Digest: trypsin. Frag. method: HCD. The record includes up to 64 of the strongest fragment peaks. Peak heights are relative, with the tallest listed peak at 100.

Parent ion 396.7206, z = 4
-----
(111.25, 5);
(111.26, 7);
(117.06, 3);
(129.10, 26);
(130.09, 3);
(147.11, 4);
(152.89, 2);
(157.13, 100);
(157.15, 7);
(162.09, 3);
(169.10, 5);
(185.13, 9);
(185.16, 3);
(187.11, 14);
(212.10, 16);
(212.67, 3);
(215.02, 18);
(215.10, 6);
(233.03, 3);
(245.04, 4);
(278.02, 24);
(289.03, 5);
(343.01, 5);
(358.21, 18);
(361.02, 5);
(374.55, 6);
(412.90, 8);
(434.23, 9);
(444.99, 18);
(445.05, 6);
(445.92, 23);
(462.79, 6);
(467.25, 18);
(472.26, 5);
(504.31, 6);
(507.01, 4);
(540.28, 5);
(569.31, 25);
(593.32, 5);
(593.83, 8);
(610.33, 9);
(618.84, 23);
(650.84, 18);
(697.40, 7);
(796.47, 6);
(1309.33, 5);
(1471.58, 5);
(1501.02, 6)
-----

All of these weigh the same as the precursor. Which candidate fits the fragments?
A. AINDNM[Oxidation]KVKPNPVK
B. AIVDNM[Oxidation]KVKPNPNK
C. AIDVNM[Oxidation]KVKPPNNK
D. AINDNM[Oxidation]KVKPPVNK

B

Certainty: 0.99
Peak assignments: 157.13 -> a2; 129.10 -> y1-H2O; 569.31 -> y5; 618.84 -> y11-CH4SO 2+; 650.84 -> y11 2+; 467.25 -> y12 3+; 358.21 -> y3; 212.10 -> int(PN); 187.11 -> int(VD-CO); 434.23 -> y11 3+; 185.13 -> b2; 697.40 -> y6; 462.79 -> y8 2+; 796.47 -> y7; 215.10 -> int(VD); 472.26 -> y4; 593.32 -> y10 2+; 147.11 -> y1; 130.09 -> y1-NH3